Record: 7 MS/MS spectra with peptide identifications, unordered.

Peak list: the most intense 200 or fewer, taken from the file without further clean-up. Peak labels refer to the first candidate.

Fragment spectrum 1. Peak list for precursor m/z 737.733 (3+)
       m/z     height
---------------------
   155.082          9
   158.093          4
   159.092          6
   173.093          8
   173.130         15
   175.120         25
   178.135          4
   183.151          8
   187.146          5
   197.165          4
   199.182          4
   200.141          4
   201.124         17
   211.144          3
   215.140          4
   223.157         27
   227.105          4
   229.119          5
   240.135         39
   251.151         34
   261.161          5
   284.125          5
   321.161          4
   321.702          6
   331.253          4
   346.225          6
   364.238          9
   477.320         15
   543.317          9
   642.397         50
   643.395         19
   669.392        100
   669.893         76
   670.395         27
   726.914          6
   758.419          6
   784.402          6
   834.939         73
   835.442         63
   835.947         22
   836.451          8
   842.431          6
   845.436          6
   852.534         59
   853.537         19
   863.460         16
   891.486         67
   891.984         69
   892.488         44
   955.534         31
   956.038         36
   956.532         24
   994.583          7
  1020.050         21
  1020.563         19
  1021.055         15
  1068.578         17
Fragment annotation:
175.12  y_1
669.39  y_11++
834.94  y_14++
891.49  y_15++
955.53  y_16++
1020.05  y_17++
173.09  b_2
543.32  b_5
158.09  y_1-NH3
321.16  y_2-NH3
155.08  b_2-H2O
284.13  b_3-H2O
173.13  int(IS-CO)
187.15  int(TL-CO)
201.12  int(IS)
215.14  int(TL)
229.12  int(DL)
261.16  int(FL)
669.89  y_11++ isotope
670.40  y_11++ 2nd isotope
835.44  y_14++ isotope
835.95  y_14++ 2nd isotope
836.45  y_14++ 3rd isotope
891.98  y_15++ isotope
892.49  y_15++ 2nd isotope
956.04  y_16++ isotope
956.53  y_16++ 2nd isotope
Proposed sequence: ATEKISEDLRATLNAFLYR
Confidence: 90%
Matched intensity: 64%

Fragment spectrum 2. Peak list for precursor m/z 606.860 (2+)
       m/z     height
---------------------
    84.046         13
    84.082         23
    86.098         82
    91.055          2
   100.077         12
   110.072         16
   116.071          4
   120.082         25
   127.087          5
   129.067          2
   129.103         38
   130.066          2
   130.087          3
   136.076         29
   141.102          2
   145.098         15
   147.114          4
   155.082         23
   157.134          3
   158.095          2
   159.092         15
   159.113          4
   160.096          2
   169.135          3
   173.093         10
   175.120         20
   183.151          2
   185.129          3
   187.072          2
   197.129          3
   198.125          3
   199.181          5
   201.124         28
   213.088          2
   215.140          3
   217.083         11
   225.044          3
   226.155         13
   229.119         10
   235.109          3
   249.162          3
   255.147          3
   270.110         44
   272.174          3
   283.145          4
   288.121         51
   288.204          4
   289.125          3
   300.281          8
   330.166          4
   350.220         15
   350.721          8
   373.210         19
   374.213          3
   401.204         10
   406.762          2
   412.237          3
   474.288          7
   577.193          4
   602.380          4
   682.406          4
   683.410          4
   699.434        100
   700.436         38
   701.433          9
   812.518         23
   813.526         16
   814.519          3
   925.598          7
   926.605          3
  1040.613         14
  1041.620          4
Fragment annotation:
175.12  y_1
288.20  y_2
474.29  y_3
602.38  y_4
699.43  y_5
350.22  y_5++
812.52  y_6
406.76  y_6++
925.60  y_7
173.09  b_2
288.12  b_3
401.20  b_4
158.10  y_1-NH3
682.41  y_5-NH3
155.08  b_2-H2O
270.11  b_3-H2O
145.10  a_2
373.21  a_4
201.12  int(DI-CO)
217.08  int(TD)
226.16  int(PK)
229.12  int(DI)
330.17  int(TDI)
412.24  int(PKW)
84.08  imm(K-NH3)
86.10  imm(L/I)
159.09  imm(W)
160.10  imm(W) isotope
289.13  b_3 isotope
350.72  y_5++ isotope
374.21  a_4 isotope
683.41  y_5-NH3 isotope
700.44  y_5 isotope
701.43  y_5 2nd isotope
813.53  y_6 isotope
926.61  y_7 isotope
Proposed sequence: ATDILPKWLR
Confidence: 99%
Matched intensity: 73%

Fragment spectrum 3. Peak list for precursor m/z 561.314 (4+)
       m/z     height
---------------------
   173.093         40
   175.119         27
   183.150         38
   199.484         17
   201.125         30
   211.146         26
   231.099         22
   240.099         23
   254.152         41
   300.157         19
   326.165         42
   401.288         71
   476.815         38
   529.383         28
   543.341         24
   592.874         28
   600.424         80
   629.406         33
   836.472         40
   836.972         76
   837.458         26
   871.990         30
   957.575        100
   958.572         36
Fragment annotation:
175.12  y_1
401.29  y_3
529.38  y_4
600.42  y_5
957.58  y_8
543.34  y_9++
592.87  y_10++
836.47  y_14++
871.99  y_15++
300.16  b_3
173.09  int(TA)
201.13  int(VT)
231.10  int(TE)
836.97  y_14++ isotope
958.57  y_8 isotope
Proposed sequence: EGIVTATEQEVKEDIAKLLR
Confidence: 99%
Matched intensity: 70%

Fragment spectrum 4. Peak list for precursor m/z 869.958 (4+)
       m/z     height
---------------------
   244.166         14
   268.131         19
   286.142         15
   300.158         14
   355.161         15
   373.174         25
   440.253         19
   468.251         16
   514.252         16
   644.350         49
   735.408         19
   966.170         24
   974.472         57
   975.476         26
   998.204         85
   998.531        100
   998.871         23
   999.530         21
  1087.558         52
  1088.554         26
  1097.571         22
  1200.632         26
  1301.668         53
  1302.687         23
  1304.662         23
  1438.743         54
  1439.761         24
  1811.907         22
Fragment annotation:
644.35  y_6
974.47  y_9
1087.56  y_10
1200.63  y_11
1301.67  y_12
1438.74  y_13
1097.57  y_30+++
373.17  b_4
1811.91  b_17
355.16  b_4-H2O
468.25  b_5-H2O
268.13  int(VGE-H2O)
286.14  int(VGE)
300.16  int(GEL)
514.25  int(PSTVE)
975.48  y_9 isotope
1088.55  y_10 isotope
Proposed sequence: SVGELPSTVESLQKVQEQVHTLLSQDQAQAAR
Confidence: 90%
Matched intensity: 57%

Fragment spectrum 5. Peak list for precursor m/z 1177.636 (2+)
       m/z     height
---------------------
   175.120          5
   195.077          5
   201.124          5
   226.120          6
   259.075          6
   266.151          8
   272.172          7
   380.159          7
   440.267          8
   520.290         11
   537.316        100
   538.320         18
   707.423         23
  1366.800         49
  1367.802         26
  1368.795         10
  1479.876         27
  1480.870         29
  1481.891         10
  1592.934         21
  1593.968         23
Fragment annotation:
175.12  y_1
272.17  y_2
440.27  y_4
537.32  y_5
707.42  y_7
1366.80  y_13
1479.88  y_14
1592.93  y_15
520.29  y_5-NH3
259.08  b_2-H2O
266.15  int(PPA)
538.32  y_5 isotope
1367.80  y_13 isotope
1368.80  y_13 2nd isotope
1480.87  y_14 isotope
Proposed sequence: EM[Oxidation]AGDNKLLGQFTLIGIPPAPR
Confidence: 90%
Matched intensity: 86%

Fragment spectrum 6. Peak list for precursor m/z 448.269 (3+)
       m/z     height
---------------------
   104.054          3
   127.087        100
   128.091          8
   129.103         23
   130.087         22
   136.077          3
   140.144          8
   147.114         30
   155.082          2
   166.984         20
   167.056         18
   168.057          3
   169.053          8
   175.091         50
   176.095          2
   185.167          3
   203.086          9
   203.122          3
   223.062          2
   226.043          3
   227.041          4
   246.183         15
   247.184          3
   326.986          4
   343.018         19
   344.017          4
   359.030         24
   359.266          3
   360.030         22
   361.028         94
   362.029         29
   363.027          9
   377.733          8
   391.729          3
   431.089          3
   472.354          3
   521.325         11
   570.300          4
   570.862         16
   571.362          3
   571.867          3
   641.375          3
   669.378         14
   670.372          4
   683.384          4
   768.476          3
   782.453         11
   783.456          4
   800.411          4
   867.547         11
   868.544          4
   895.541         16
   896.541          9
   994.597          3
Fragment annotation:
147.11  y_1
246.18  y_2
359.27  y_3
472.35  y_4
521.33  y_9++
570.86  y_10++
203.09  b_2
129.10  y_1-H2O
130.09  y_1-NH3
175.09  a_2
104.05  imm(M)
176.10  a_2 isotope
247.18  y_2 isotope
571.36  y_10++ isotope
571.87  y_10++ 2nd isotope
Proposed sequence: AMVGRLNELLVK
Confidence: 99%
Matched intensity: 28%

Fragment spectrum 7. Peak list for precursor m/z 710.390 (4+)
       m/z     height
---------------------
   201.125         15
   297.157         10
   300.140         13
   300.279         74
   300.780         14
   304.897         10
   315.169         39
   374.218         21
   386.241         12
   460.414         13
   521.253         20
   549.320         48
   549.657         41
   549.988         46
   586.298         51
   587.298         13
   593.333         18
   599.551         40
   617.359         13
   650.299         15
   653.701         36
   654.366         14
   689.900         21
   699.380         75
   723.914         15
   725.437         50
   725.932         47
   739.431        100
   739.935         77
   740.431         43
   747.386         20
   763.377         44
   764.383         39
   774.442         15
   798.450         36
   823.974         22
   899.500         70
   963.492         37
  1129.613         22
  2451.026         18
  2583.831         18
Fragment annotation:
374.22  y_4
521.25  y_5
650.30  y_6
763.38  y_7
963.49  y_9
201.13  b_2
315.17  b_3
739.43  b_13++
549.32  b_15+++
586.30  y_6-CH4SO
699.38  y_7-CH4SO
798.45  y_8-CH4SO
899.50  y_9-CH4SO
1129.61  y_11-CH4SO
297.16  b_3-H2O
725.44  b_7-NH3
300.14  int(PAM)
549.66  b_15+++ isotope
549.99  b_15+++ 2nd isotope
587.30  y_6-CH4SO isotope
739.94  b_13++ isotope
740.43  b_13++ 2nd isotope
764.38  y_7 isotope
Proposed sequence: VTNVKVTLRLDTHPAMVTVLEM[Oxidation]GAAR
Confidence: 90%
Matched intensity: 69%

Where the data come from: Origin (species): Homo sapiens. The sample: strain: HEK293T; material: mitochondrial lysate pull-down; treatment: bait: TRAP1 wild type. Protein cleavage by trypsin. Fragmentation was carried out by HCD, with Q Exactive as the instrument.